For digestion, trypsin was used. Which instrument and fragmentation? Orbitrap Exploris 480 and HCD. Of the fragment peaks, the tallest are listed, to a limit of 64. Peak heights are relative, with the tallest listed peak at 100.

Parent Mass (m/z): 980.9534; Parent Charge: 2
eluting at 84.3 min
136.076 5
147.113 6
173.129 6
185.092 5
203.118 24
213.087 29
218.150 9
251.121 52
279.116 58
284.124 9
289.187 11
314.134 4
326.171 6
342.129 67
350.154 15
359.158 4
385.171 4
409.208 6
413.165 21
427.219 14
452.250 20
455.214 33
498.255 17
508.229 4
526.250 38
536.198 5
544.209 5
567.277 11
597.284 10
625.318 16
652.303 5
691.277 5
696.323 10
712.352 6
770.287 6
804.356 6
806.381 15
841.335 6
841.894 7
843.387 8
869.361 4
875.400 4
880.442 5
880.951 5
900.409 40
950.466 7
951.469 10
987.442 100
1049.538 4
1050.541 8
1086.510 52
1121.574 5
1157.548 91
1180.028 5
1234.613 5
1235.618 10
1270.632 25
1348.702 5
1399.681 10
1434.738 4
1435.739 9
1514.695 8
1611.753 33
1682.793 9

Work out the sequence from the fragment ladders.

The precursor at m/z 980.9534, charge 2+, has a neutral mass of 1959.892 Da.

Take water plus a proton (19.018) as the start and read the y series from the C-terminus:
y1 147.113: +128.095 = K
y2 218.150: +71.037 = A
y3 289.187: +71.037 = A
y4 452.250: +163.063 = Y
y5 567.277: +115.027 = D
y6 696.323: +129.046 = E
y7 843.387: +147.064 = F
y8 900.409: +57.022 = G
y9 987.442: +87.033 = S
y10 1086.510: +99.068 = V
y11 1157.548: +71.038 = A
y12 1270.632: +113.084 = L/I
y13 1399.681: +129.049 = E
y14 1514.695: +115.014 = D
y15 1611.753: +97.058 = P
y16 1682.793: +71.040 = A
Beyond the last y ion, up to the whole peptide (MH+): 278.11 = a gap that fits D + Y, or F + M (order open)

b series | from N-terminus | start H+ (1.007):
b2 279.116: +278.109 = a gap that fits D + Y, or F + M (order open)
b3 350.154: +71.038 = A
b? 691.277: +341.123 = an unread stretch
b? 804.356: +113.079 = L/I
b? 875.400: +71.044 = A

What the steps support is (278.109 Da)APDELAVSGFEDYAAK; they leave the rest open. Each L may be isoleucine.

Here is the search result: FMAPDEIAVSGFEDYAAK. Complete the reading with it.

278.109 Da is FM, whose residues add up to 278.109.
Peptide mass: 1959.892 Da (calculated).

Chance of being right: 99%
Peak labels:
- 136.076: imm(Y)
- 147.113: y1
- 185.092: int(PD-CO)
- 213.087: int(PD)
- 218.150: y2
- 251.121: a2
- 279.116: b2
- 284.124: int(APD)
- 289.187: y3
- 342.129: int(PDE)
- 350.154: b3
- 413.165: int(APDE)
- 452.250: y4
- 455.214: int(PDEI)
- 526.250: int(PDEIA)
- 567.277: y5
- 625.318: int(PDEIAV)
- 691.277: b6
- 696.323: y6
- 804.356: b7
- 806.381: y15^2
- 841.894: y16^2
- 843.387: y7
- 875.400: b8
- 900.409: y8
- 987.442: y9
- 1086.510: y10
- 1157.548: y11
- 1270.632: y12
- 1399.681: y13
- 1514.695: y14
- 1611.753: y15
- 1682.793: y16
Likely interfering peptide: TVPDISLNAVANLGYAEGR/2 at m/z 980.51, with y6 652.303, y9 950.466, y10 1049.538, y12 1234.613, y14 1434.738